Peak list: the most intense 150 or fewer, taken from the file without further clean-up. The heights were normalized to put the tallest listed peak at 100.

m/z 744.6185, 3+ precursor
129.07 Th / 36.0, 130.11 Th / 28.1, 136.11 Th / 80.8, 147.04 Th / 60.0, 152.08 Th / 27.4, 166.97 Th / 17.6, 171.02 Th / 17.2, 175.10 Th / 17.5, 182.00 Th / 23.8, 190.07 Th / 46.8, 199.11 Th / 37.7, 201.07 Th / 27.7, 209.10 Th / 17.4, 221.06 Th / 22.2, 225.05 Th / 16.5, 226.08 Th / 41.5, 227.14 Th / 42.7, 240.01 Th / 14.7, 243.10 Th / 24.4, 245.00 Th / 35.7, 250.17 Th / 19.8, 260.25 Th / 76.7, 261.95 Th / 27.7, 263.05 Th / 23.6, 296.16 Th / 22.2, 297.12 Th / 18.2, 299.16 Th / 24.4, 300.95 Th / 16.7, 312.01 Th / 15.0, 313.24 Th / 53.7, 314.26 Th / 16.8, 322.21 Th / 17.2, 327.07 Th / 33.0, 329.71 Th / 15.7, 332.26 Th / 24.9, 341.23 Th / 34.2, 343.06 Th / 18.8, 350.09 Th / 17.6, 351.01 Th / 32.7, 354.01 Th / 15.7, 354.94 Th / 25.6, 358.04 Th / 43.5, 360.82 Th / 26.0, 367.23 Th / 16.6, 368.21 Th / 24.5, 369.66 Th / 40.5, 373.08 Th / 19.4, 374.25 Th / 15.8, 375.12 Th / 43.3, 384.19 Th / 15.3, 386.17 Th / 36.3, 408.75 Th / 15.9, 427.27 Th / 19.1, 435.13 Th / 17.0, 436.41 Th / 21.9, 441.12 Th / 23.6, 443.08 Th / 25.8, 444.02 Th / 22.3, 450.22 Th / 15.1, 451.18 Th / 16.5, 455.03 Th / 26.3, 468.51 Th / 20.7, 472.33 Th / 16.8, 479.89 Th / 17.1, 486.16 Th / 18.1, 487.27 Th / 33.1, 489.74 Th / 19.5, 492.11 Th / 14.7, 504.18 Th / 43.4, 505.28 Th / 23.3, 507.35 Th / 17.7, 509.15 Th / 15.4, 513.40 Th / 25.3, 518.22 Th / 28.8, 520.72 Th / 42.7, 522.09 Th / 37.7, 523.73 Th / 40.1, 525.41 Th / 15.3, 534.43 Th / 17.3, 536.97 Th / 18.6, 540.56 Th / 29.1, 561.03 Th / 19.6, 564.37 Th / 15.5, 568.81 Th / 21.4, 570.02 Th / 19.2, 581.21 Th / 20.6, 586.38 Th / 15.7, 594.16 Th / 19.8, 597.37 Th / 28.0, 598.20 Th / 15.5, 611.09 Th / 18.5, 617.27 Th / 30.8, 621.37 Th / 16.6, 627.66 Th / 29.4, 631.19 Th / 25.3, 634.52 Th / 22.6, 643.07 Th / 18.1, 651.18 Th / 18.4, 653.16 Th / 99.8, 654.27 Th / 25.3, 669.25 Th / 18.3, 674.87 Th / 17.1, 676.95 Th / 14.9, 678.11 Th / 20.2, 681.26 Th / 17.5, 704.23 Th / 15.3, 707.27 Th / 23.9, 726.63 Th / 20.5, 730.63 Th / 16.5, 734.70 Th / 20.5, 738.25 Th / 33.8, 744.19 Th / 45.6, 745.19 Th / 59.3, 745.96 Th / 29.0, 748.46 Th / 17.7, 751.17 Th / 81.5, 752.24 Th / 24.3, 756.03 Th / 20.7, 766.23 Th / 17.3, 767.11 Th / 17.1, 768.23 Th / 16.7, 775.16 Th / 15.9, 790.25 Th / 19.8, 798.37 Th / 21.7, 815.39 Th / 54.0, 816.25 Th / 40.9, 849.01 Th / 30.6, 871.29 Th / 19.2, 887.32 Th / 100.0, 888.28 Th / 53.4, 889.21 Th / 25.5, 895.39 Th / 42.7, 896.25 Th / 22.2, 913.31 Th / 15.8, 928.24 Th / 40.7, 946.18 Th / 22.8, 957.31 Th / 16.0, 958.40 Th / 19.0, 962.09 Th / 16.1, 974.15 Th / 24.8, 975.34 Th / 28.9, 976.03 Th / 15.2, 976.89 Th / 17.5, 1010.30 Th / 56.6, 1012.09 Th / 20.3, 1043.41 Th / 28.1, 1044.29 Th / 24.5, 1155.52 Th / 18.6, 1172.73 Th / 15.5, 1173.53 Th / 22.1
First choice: RNDS(ph)S(ph)ELEDLS(ph)ELEDLK (0.99)
Chemical formula: C81H137N22O45P3; Matched intensity: 18%; From protein: SWI/SNF-related matrix-associated actin-dependent regulator of chromatin subfamily A containing DEAD/H box 1 (Smarcad1, Q04692); Residues: 141-157; Species: Mus musculus
Peak assignments:
a1 or y1-H2O 129.07
b2++ 136.11
y1 147.04
a2 or y2-NH3 243.10
y2 260.25
a3 358.04
y3 375.12
b3 386.17
y4 504.18
y5 617.27
b6-H3PO4 751.17
b6-H3PO4 isotope 752.24
y7-H3PO4 815.39
b6 849.01
y7 913.31
b7 962.09
b16++ or y9-H3PO4 1043.41

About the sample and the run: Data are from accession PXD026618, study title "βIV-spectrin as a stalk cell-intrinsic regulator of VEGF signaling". This one is from Mus musculus. Sample details: material: endothelial cells; extract: phosphopeptide enrichment, TiO2. Source instrument: Orbitrap Fusion Lumos. MS2 resolution: low (0.5 m/z tolerance).